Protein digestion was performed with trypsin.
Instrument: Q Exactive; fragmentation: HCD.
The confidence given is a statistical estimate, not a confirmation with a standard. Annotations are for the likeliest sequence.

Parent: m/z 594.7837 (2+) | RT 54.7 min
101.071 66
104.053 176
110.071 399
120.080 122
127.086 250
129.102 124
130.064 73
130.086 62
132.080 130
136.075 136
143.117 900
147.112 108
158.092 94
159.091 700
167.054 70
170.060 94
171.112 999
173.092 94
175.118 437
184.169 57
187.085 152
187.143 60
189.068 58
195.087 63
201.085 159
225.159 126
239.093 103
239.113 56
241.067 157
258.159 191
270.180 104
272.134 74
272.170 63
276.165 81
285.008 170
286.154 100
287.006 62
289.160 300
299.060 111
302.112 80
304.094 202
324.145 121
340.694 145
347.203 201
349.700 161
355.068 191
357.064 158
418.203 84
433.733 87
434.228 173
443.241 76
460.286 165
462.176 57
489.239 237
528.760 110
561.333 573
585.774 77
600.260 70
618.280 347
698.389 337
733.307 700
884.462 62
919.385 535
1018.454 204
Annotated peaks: 175.12 [y1], 289.16 [y2], 418.20 [y3], 489.24 [y4], 618.28 [y5], 733.31 [y6], 919.39 [y7], 1018.45 [y8], 171.11 [b2], 270.18 [b3], 158.09 [y1-NH3], 272.13 [y2-NH3], 143.12 [a2], 585.77 [p-H2O++], 173.09 [EA-CO internal], 201.09 [EA internal], 258.16 [VW-CO internal], 286.15 [VW internal], 302.11 [WD internal], 159.09 [immonium W]
Possible peptides:
1) AVVWDEAENR (99%)
Bond coverage: 8 of 9